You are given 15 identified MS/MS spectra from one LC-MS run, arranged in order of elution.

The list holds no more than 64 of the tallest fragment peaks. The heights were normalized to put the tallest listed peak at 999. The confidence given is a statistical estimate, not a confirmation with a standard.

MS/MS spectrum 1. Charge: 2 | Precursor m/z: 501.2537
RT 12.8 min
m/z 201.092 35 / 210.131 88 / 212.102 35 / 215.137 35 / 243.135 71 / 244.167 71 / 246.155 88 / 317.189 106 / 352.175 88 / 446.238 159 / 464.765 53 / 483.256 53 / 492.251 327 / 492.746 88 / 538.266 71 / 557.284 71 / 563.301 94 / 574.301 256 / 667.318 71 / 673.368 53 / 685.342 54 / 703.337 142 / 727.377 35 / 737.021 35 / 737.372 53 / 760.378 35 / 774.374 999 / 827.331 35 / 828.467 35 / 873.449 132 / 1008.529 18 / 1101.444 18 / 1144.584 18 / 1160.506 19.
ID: QVAEQEAAR
Reliability: 0.99
Elemental formula: C40H68N14O16
Calculated monoisotopic mass: 1000.4938 Da
Mass error: -0.9 ppm
Explained intensity: 69%
Observed mass: 1000.493 Da
Identified fragments:
m/z 246.155: y2
m/z 317.189: y3
m/z 352.175: y6++
m/z 446.238: y4
m/z 492.251: prec-H2O++
m/z 492.746: prec-NH3++
m/z 538.266: b5-H2O
m/z 574.301: y5
m/z 703.337: y6
m/z 774.374: y7
m/z 873.449: y8

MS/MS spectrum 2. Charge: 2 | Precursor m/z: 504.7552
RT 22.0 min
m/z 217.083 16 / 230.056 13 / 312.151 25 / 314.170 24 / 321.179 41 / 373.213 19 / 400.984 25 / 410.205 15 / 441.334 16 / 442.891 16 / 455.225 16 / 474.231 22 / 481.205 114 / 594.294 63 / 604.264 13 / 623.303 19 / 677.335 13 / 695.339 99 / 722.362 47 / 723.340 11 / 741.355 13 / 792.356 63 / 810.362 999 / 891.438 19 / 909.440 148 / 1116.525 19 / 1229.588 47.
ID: VVDTIC[Carbamidomethyl]SSK
Reliability: 0.99
Elemental formula: C41H73N11O16S
Calculated monoisotopic mass: 1007.4957 Da
Mass error: +0.1 ppm
Explained intensity: 84%
Observed mass: 1007.496 Da
Identified fragments:
m/z 217.083: internal DT
m/z 314.170: b3
m/z 321.179: y3
m/z 455.225: y8++
m/z 481.205: y4
m/z 594.294: y5
m/z 677.335: y6-H2O
m/z 695.339: y6
m/z 792.356: y7-H2O
m/z 810.362: y7
m/z 891.438: y8-H2O
m/z 909.440: y8

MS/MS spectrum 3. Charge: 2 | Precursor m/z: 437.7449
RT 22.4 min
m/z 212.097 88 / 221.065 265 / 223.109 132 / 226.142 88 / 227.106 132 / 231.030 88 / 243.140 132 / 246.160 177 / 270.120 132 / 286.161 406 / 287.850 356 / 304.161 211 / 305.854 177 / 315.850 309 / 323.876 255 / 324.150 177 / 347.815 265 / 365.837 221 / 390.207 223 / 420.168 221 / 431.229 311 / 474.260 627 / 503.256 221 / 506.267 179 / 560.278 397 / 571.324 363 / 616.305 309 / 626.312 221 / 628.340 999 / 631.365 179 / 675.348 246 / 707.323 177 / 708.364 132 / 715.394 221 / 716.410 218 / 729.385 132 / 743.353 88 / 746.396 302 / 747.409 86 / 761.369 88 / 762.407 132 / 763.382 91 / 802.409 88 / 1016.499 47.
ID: VFGPGIER
Reliability: 0.95
Elemental formula: C40H63N11O11
Calculated monoisotopic mass: 873.4709 Da
Mass error: +5.0 ppm
Explained intensity: 26%
Observed mass: 873.475 Da
Identified fragments:
m/z 286.161: y5++
m/z 304.161: b3
m/z 474.260: y4
m/z 571.324: b6
m/z 628.340: y6

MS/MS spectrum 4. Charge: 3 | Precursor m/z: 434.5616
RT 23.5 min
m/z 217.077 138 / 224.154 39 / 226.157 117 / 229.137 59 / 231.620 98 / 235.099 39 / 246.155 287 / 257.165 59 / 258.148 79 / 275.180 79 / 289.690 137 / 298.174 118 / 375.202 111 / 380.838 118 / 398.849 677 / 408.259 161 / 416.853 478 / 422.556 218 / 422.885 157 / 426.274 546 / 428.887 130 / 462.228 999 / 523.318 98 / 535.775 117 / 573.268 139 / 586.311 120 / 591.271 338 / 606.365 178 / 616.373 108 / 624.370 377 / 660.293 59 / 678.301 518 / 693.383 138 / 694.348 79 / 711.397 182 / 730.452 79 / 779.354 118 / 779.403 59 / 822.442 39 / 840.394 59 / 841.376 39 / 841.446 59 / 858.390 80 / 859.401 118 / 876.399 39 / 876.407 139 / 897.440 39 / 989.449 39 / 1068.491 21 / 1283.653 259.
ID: KPSIPTSESEAR
Reliability: 0.99
Elemental formula: C54H92N16O21
Calculated monoisotopic mass: 1300.6623 Da
Mass error: +0.5 ppm
Explained intensity: 59%
Protein match: Myosin light chain kinase, smooth muscle (LOC110501531, A0A8C7WIB5)
Observed mass: 1300.663 Da
Identified fragments:
m/z 226.157: b2
m/z 231.620: y4++
m/z 246.155: y2
m/z 298.174: internal PSI
m/z 375.202: y3
m/z 408.259: b4-H2O
m/z 426.274: b4
m/z 428.887: prec-NH3+++
m/z 462.228: y4
m/z 523.318: b5
m/z 573.268: y5-H2O
m/z 591.271: y5
m/z 606.365: b6-H2O
m/z 624.370: b6
m/z 660.293: y6-H2O
m/z 678.301: y6
m/z 693.383: b7-H2O
m/z 711.397: b7
m/z 779.354: y7
m/z 822.442: b8-H2O
m/z 858.390: y8-H2O
m/z 876.407: y8

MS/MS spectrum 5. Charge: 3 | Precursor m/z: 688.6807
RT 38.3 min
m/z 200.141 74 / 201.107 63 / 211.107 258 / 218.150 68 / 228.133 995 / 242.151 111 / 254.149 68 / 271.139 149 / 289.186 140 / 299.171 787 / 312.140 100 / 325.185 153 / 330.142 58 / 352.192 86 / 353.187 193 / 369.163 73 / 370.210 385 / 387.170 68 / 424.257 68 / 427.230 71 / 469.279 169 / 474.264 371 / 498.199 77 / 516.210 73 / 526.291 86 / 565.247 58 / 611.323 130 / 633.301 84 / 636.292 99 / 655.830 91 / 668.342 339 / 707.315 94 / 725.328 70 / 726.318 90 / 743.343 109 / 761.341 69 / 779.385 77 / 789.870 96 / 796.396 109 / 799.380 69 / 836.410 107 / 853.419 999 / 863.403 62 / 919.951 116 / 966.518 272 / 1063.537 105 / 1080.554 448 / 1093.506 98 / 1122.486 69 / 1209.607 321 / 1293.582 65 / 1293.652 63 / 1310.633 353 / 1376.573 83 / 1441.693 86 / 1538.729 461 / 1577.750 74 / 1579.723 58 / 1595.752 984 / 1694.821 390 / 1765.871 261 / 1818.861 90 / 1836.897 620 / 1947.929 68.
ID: VQAAVGPMTENLGQGHGQAAK
Reliability: 0.99
Elemental formula: C86H142N28O29S
Calculated monoisotopic mass: 2063.0218 Da
Mass error: -0.8 ppm
Explained intensity: 85%
Observed mass: 2063.020 Da
Identified fragments:
m/z 200.141: a2
m/z 211.107: b2-NH3
m/z 218.150: y2
m/z 228.133: b2
m/z 242.151: internal AAV
m/z 254.149: internal VGP
m/z 271.139: internal QAA
m/z 289.186: y3
m/z 299.171: b3
m/z 325.185: internal AVGP
m/z 352.192: b4-H2O
m/z 353.187: b4-NH3
m/z 370.210: b4
m/z 387.170: internal GPMT
m/z 469.279: b5
m/z 474.264: y5
m/z 526.291: b6
m/z 611.323: y6
m/z 655.830: y13++
m/z 668.342: y7
m/z 779.385: y8-NH3
m/z 789.870: y16-NH3++
m/z 796.396: y8
m/z 836.410: y9-NH3
m/z 853.419: y9
m/z 966.518: y10
m/z 1063.537: y11-NH3
m/z 1080.554: y11
m/z 1209.607: y12
m/z 1310.633: y13
m/z 1441.693: y14
m/z 1538.729: y15
m/z 1577.750: y16-H2O
m/z 1595.752: y16
m/z 1694.821: y17
m/z 1765.871: y18
m/z 1818.861: y19-H2O
m/z 1836.897: y19
m/z 1947.929: y20-NH3

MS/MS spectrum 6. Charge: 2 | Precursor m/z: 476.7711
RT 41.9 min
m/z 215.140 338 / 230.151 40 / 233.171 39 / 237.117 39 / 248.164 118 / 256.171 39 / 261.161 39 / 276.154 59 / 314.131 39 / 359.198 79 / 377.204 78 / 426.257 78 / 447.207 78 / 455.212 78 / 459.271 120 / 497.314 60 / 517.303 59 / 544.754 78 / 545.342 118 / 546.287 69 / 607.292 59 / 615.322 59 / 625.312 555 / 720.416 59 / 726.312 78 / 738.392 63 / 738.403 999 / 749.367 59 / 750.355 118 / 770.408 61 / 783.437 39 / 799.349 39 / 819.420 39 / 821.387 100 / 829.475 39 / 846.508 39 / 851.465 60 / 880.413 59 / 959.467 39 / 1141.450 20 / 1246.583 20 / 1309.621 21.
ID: TIIFTETK
Reliability: 0.95
Elemental formula: C44H73N9O14
Calculated monoisotopic mass: 951.5277 Da
Mass error: -0.1 ppm
Explained intensity: 53%
Observed mass: 951.528 Da
Identified fragments:
m/z 215.140: b2
m/z 230.151: y2-H2O
m/z 248.164: y2
m/z 261.161: internal IF
m/z 359.198: y3-H2O
m/z 377.204: y3
m/z 625.312: y5
m/z 738.403: y6

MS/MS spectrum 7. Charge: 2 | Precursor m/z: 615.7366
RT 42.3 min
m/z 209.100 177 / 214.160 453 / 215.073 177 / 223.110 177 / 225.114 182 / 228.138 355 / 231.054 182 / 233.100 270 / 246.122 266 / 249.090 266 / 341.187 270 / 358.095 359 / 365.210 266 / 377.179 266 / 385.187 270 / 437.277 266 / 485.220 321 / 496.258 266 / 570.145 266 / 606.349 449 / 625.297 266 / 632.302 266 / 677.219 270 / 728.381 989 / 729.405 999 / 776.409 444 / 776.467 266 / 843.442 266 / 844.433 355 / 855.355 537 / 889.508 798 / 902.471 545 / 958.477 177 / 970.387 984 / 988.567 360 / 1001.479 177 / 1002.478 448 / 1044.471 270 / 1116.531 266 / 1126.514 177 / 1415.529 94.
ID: EMDDDEMAFK
Reliability: 0.90
Elemental formula: C50H75N11O21S2
Calculated monoisotopic mass: 1229.4580 Da
Mass error: +0.5 ppm
Explained intensity: 16%
Observed mass: 1229.459 Da
Identified fragments:
m/z 233.100: a2
m/z 496.258: y4
m/z 625.297: y5
m/z 855.355: y7
m/z 970.387: y8

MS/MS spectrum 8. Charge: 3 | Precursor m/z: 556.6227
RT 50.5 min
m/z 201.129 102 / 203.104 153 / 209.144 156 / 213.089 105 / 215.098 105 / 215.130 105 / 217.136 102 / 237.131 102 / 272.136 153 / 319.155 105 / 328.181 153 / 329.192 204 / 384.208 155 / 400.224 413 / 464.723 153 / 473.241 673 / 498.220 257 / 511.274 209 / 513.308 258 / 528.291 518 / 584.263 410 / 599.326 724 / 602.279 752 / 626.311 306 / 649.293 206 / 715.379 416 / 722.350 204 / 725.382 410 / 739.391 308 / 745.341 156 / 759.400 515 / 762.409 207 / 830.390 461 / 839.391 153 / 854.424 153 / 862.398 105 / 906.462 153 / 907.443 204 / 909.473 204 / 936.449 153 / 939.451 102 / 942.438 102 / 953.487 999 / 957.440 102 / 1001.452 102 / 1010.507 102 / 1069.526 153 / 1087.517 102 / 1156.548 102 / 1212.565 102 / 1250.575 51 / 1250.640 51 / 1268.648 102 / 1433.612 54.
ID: KYGEAPLFYAQAPGR
Reliability: 0.90
Elemental formula: C78H114N20O21
Calculated monoisotopic mass: 1666.8467 Da
Mass error: -0.3 ppm
Explained intensity: 27%
Observed mass: 1666.846 Da
Identified fragments:
m/z 329.192: y3
m/z 400.224: y4
m/z 528.291: y5
m/z 599.326: y6
m/z 626.311: b11-NH3++
m/z 759.400: b7
m/z 906.462: b8
m/z 909.473: y8
m/z 1069.526: b9
m/z 1250.640: b11-H2O
m/z 1268.648: b11

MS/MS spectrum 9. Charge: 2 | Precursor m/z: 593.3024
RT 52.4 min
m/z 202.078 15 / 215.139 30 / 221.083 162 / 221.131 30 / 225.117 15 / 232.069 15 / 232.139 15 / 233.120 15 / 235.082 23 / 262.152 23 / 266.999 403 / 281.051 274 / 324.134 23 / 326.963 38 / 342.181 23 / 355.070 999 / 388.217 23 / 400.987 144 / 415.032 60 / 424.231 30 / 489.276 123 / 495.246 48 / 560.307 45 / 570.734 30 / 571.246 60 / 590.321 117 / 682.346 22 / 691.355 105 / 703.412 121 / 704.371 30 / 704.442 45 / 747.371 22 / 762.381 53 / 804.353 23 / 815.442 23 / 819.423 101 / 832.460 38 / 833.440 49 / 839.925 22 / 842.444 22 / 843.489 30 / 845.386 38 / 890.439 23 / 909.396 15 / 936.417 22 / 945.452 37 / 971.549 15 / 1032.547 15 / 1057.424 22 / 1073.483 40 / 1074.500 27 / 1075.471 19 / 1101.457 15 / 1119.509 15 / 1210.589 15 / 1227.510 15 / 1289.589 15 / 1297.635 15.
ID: [Gln->pyro-Glu]-QLAAGAMAGAVSR
Reliability: 0.90
Elemental formula: C49H84N16O16S
Calculated monoisotopic mass: 1184.5972 Da
Mass error: -5.9 ppm
Explained intensity: 14%
Observed mass: 1184.590 Da
Identified fragments:
m/z 262.152: y2
m/z 489.276: y5
m/z 495.246: b6
m/z 560.307: y6
m/z 691.355: y7
m/z 762.381: y8
m/z 819.423: y9
m/z 890.439: y10

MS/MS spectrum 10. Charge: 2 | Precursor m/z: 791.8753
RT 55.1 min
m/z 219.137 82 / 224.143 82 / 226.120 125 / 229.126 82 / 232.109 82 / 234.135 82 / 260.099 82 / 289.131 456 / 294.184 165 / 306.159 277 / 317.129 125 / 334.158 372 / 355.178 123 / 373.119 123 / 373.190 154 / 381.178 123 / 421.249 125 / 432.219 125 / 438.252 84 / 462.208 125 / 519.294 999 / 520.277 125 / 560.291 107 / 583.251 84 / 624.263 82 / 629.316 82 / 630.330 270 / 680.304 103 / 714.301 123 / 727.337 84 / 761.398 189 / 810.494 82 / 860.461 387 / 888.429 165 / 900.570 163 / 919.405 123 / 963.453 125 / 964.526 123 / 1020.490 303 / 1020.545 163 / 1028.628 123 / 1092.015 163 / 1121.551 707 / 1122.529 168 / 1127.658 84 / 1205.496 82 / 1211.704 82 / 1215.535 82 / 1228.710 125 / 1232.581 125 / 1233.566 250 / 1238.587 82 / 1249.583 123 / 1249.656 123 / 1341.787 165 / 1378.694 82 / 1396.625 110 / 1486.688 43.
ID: WFQTC[Carbamidomethyl]VNQPQFK
Reliability: 0.99
Elemental formula: C73H103N19O19S
Calculated monoisotopic mass: 1581.7398 Da
Mass error: -2.4 ppm
Explained intensity: 45%
Observed mass: 1581.736 Da
Identified fragments:
m/z 226.120: internal QP
m/z 294.184: y2
m/z 306.159: a2
m/z 334.158: b2
m/z 373.190: internal PQF
m/z 462.208: b3
m/z 519.294: y4
m/z 630.330: y5-NH3
m/z 761.398: y6
m/z 860.461: y7
m/z 1020.490: y8
m/z 1121.551: y9
m/z 1232.581: y10-NH3
m/z 1249.583: y10

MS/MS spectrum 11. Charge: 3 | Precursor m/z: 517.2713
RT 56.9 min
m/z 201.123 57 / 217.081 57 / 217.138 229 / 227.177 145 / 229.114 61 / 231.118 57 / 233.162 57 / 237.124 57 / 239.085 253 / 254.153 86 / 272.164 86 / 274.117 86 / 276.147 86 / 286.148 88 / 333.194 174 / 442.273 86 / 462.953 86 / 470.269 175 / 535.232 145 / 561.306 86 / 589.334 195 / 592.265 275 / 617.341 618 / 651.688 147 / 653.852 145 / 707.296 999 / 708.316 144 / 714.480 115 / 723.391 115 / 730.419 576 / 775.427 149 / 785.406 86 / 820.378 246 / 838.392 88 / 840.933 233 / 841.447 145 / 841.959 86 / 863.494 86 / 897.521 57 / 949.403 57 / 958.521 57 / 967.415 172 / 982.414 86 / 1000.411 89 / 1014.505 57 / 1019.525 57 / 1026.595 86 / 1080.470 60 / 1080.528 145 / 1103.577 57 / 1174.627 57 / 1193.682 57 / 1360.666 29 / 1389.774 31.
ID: RDVVFLLDGSDGTR
Reliability: 0.90
Elemental formula: C66H108N20O23
Calculated monoisotopic mass: 1548.7896 Da
Mass error: +1.6 ppm
Explained intensity: 45%
Observed mass: 1548.792 Da
Identified fragments:
m/z 227.177: internal LL
m/z 333.194: y3
m/z 442.273: a4
m/z 470.269: b4
m/z 592.265: y6
m/z 617.341: b5
m/z 707.296: y7
m/z 730.419: b6
m/z 820.378: y8
m/z 958.521: b8
m/z 1080.528: y10

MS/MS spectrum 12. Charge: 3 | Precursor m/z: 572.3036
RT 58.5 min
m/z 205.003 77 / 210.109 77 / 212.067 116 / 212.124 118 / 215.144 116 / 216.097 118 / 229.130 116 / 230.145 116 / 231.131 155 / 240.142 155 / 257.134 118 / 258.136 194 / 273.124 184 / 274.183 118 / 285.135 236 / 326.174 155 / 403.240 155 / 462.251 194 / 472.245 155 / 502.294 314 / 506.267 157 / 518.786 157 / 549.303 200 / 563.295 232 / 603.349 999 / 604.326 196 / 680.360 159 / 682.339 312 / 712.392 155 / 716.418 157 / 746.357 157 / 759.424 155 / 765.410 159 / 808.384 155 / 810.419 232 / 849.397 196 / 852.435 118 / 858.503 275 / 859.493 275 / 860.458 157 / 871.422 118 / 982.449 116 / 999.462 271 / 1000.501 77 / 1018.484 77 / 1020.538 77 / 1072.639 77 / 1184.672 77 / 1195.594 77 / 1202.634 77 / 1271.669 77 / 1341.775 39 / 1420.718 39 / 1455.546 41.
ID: [Gln->pyro-Glu]-QALEKETSELTVEVR
Reliability: 0.90
Elemental formula: C73H123N19O28
Calculated monoisotopic mass: 1713.8785 Da
Mass error: +6.1 ppm
Explained intensity: 27%
Observed mass: 1713.889 Da
Identified fragments:
m/z 274.183: y2
m/z 502.294: y4
m/z 603.349: y5
m/z 682.339: b6
m/z 716.418: y6
m/z 982.449: b9-NH3
m/z 999.462: b9
m/z 1195.594: b11-H2O

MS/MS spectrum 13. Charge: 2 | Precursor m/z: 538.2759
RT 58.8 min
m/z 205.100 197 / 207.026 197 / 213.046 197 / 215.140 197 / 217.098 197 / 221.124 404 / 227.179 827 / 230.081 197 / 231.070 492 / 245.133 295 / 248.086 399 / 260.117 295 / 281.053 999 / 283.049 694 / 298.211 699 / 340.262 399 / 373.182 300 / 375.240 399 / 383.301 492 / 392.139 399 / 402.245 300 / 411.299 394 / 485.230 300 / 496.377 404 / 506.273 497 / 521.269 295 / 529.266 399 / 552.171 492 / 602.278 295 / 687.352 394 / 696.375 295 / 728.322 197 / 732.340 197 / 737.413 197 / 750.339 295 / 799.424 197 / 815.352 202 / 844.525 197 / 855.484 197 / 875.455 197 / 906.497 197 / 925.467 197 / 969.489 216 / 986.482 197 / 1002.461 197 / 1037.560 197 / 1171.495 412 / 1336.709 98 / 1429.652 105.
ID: ILLALC[Carbamidomethyl]GSDN
Reliability: 0.99
Elemental formula: C45H78N12O16S
Calculated monoisotopic mass: 1074.5379 Da
Mass error: -0.6 ppm
Explained intensity: 31%
Observed mass: 1074.537 Da
Identified fragments:
m/z 227.179: b2
m/z 230.081: y2-H2O
m/z 248.086: y2
m/z 298.211: internal LLA
m/z 340.262: b3
m/z 383.301: a4
m/z 392.139: y4
m/z 411.299: b4
m/z 529.266: prec-H2O++
m/z 552.171: y5
m/z 925.467: b9-H2O

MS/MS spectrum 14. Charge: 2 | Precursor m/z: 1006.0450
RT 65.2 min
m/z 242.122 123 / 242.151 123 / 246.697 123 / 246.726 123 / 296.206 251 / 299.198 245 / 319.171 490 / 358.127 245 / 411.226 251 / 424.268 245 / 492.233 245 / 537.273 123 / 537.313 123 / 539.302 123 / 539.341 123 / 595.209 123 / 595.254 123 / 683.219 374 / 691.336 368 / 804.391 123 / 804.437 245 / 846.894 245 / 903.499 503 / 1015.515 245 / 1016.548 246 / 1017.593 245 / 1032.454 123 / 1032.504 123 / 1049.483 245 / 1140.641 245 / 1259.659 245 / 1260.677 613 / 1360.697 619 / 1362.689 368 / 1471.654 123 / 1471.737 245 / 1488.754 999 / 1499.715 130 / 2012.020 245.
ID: VAAPLAQTNEIVILSGDGSR
Reliability: 0.90
Elemental formula: C86H147N25O30
Calculated monoisotopic mass: 2010.0746 Da
Mass error: +0.4 ppm
Explained intensity: 38%
Observed mass: 2010.075 Da
Identified fragments:
m/z 242.151: b3
m/z 319.171: y3
m/z 691.336: y7
m/z 804.437: y8
m/z 903.499: y9
m/z 1259.659: y12
m/z 1360.697: y13
m/z 1471.737: y14-NH3
m/z 1488.754: y14

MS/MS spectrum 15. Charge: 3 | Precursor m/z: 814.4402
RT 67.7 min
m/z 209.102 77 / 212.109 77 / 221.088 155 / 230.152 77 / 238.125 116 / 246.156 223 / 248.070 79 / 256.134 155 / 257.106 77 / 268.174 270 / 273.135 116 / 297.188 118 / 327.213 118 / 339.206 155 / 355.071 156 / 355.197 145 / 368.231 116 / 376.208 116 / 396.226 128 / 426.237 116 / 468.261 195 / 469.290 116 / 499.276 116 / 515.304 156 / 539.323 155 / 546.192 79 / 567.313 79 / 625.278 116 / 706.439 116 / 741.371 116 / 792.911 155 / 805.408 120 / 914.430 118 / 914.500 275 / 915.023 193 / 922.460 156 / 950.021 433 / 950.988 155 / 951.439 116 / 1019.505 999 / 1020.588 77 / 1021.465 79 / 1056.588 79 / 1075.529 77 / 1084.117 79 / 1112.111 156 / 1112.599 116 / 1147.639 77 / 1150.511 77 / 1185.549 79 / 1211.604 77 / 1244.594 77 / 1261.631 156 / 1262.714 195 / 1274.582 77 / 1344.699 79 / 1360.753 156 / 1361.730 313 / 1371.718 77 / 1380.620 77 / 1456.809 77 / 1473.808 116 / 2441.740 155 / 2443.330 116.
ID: AFGPGLAPTGVIVNKPAEFTIDAR
Reliability: 0.90
Elemental formula: C112H177N29O32
Calculated monoisotopic mass: 2440.3114 Da
Mass error: -5.2 ppm
Explained intensity: 28%
Observed mass: 2440.299 Da
Identified fragments:
m/z 246.156: y2
m/z 355.197: internal PTGV
m/z 426.237: internal KPAE
m/z 914.500: y17++
m/z 922.460: y8
m/z 950.021: y18++
m/z 1019.505: y9
m/z 1112.111: y22++
m/z 1473.808: y13

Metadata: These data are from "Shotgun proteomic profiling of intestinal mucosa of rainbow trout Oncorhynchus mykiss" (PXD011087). Taxonomy: Oncorhynchus mykiss. The sample: material: posterior intestinal mucosa; treatment: mock exposure (sterile tryptic soya broth); time: 3 days post exposure; extract: FASP tryptic digest. Proteins were digested with trypsin. For these measurements the instrument was TripleTOF 5600.